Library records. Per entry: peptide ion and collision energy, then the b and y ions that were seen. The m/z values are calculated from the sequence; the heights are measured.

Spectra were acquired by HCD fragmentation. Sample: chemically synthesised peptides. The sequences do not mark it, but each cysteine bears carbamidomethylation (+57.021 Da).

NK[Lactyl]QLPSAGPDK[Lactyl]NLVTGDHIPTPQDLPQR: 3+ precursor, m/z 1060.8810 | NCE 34
1673.861   6 = y15,
1574.792   22 = y14,
1473.745   7 = y13,
1416.723   2 = y12,
1313.167   31 = y24++,
1301.696   15 = y11,
1221.125   4 = y22++,
1185.606   7 = y21++,
1164.637   8 = y10,
1157.095   3 = y20++,
1051.553   100 = y9,
1051.055   3 = y18++,
954.500   3 = y8,
854.449   3 = b15++,
853.453   17 = y7,
651.352   3 = y11++,
556.309   12 = b4,
513.314   35 = y4,
443.225   55 = b3,
400.230   13 = y3,
315.166   65 = b2,
175.119   15 = y1

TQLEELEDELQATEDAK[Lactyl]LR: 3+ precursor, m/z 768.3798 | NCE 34
1216.653   11 = y10,
1103.569   40 = y9,
1087.479   24 = b9,
975.511   98 = y8,
958.436   14 = b8,
904.473   100 = y7,
843.409   14 = b7,
803.426   59 = y6,
714.367   13 = b6,
674.383   62 = y5,
601.283   17 = b5,
559.356   59 = y4,
488.319   19 = y3,
488.259   4 = y8++,
472.240   14 = b4,
343.198   18 = b3,
288.203   22 = y2,
230.114   52 = b2,
175.119   34 = y1

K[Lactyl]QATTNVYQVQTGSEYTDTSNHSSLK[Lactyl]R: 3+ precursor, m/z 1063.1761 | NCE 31
1982.905   4 = y17,
1870.882   1 = b16,
1854.846   7 = y16,
1753.799   6 = y15,
1707.818   1 = b15,
1696.777   2 = y14,
1609.745   4 = y13,
1494.203   3 = y26++,
1480.703   8 = y12,
1434.722   1 = b12,
1430.173   34 = y25++,
1394.655   17 = y24++,
1350.605   1 = b24++,
1344.131   18 = y23++,
1317.639   13 = y11,
1293.607   15 = y22++,
1263.573   1 = b22++,
1236.585   10 = y21++,
1216.592   9 = y10,
1205.616   5 = b10,
1187.051   69 = y20++,
1105.520   21 = y19++,
1101.565   13 = y9,
1041.490   37 = y18++,
1000.517   9 = y8,
991.956   22 = y17++,
978.489   5 = b8,
927.927   16 = y16++,
913.485   8 = y7,
877.403   17 = y15++,
848.892   3 = y14++,
815.426   23 = b7,
805.376   3 = y13++,
799.442   14 = y6,
789.892   1 = b14++,
746.376   1 = b13++,
740.855   12 = y12++,
717.865   3 = b12++,
716.357   8 = b6,
667.341   1 = b11++,
662.383   21 = y5,
659.323   8 = y11++,
608.799   2 = y10++,
603.312   4 = b10++,
575.351   10 = y4,
553.777   1 = b9++,
551.286   11 = y9++,
501.267   16 = b4,
500.762   1 = y8++,
489.748   3 = b8++,
488.319   6 = y3,
457.246   5 = y7++,
408.217   2 = b7++,
400.225   56 = y6++,
400.219   56 = b3,
375.235   8 = y2,
329.182   100 = b2,
175.119   18 = y1

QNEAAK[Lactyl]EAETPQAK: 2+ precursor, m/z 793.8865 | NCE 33
1458.707   2 = y13,
1440.660   1 = b13,
1344.664   11 = y12,
1215.622   20 = y11,
1144.584   34 = y10,
1073.547   37 = y9,
1043.464   1 = b9,
914.421   1 = b8,
873.431   46 = y8,
843.384   1 = b7,
744.389   39 = y7,
714.342   2 = b6,
685.315   1 = b12++,
673.352   13 = y6,
544.309   32 = y5,
537.277   3 = y9++,
514.226   7 = b5,
443.261   100 = y4,
443.188   6 = b4,
372.151   16 = b3,
346.208   4 = y3,
243.109   15 = b2,
218.150   12 = y2,
147.113   6 = y1

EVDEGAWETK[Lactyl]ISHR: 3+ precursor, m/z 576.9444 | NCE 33
1256.638   7 = y10,
1199.617   3 = y9,
1128.580   46 = y8,
942.500   91 = y7,
813.458   100 = y6,
800.392   25 = y13++,
750.857   16 = y12++,
712.410   39 = y5,
693.344   10 = y11++,
628.823   36 = y10++,
600.312   14 = y9++,
564.793   51 = y8++,
512.294   58 = y4,
471.754   14 = y7++,
407.233   13 = y6++,
399.210   70 = y3,
356.709   4 = y5++,
312.178   23 = y2,
256.651   2 = y4++,
229.118   16 = b2,
175.119   59 = y1

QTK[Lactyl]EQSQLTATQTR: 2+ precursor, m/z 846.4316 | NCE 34
1563.797   2 = y13,
1462.750   32 = y12,
1262.634   68 = y11,
1133.591   69 = y10,
1116.553   21 = b9,
1005.532   100 = y9,
918.500   42 = y8,
790.442   55 = y7,
687.331   4 = b5,
677.358   72 = y6,
576.310   50 = y5,
559.272   14 = b4,
505.273   34 = y4,
430.230   10 = b3,
404.225   16 = y3,
276.167   11 = y2,
230.114   11 = b2,
175.119   51 = y1

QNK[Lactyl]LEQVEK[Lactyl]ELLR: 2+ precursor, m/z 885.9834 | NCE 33
1528.858   22 = y11,
1328.742   65 = y10,
1215.658   100 = y9,
1086.615   79 = y8,
958.557   43 = y7,
859.488   47 = y6,
730.446   24 = y5,
530.330   16 = y4,
443.225   30 = b3,
401.287   18 = y3,
288.203   27 = y2,
243.109   24 = b2,
175.119   66 = y1

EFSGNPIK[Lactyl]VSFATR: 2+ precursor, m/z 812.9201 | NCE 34
1348.722   13 = y12,
1261.690   10 = y11,
1204.668   7 = y10,
1090.625   100 = y9,
993.573   13 = y8,
945.468   1 = b8,
880.489   45 = y7,
745.352   1 = b7,
680.373   37 = y6,
632.267   2 = b6,
581.304   37 = y5,
566.288   1 = b10++,
545.816   13 = y9++,
535.215   3 = b5,
497.290   1 = y8++,
494.272   9 = y4,
440.748   1 = y7++,
421.172   1 = b4,
364.150   1 = b3,
347.204   7 = y3,
277.118   7 = b2,
276.167   4 = y2,
175.119   11 = y1

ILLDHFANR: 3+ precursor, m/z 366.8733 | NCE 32
872.437   2 = y7,
759.353   33 = y6,
644.326   32 = y5,
592.345   1 = b5,
507.267   73 = y4,
493.264   86 = y8++,
455.286   3 = b4,
436.722   100 = y7++,
405.729   1 = b7++,
380.180   47 = y6++,
370.211   1 = b6++,
360.199   32 = y3,
322.667   81 = y5++,
296.676   1 = b5++,
289.162   6 = y2,
227.175   21 = b2,
175.119   13 = y1,
145.085   1 = y2++

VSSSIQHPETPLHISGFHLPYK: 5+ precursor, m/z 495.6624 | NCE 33
1198.637   8 = y10,
1061.578   24 = y9,
948.494   56 = y8,
868.462   45 = y15++,
861.462   9 = y7,
819.936   9 = y14++,
755.414   7 = y13++,
734.388   16 = y19+++,
705.378   9 = y18+++,
704.890   10 = y12++,
657.372   5 = y5,
624.997   12 = y16+++,
599.822   17 = y10++,
579.310   20 = y15+++,
531.293   5 = y9++,
520.313   22 = y4,
474.751   8 = y8++,
407.229   100 = y3,
400.217   6 = y10+++,
329.190   14 = y5++,
310.176   15 = y2,
187.108   20 = b2,
147.113   23 = y1

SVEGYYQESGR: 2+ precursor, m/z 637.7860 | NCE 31
1088.464   72 = y9,
1043.432   1 = b9,
959.422   95 = y8,
902.400   30 = y7,
739.337   89 = y6,
699.298   2 = b6,
576.274   43 = y5,
480.215   3 = y8++,
451.704   11 = y7++,
448.215   27 = y4,
373.172   13 = b4,
370.172   1 = y6++,
319.172   28 = y3,
316.150   20 = b3,
232.140   13 = y2,
187.108   100 = b2,
175.119   63 = y1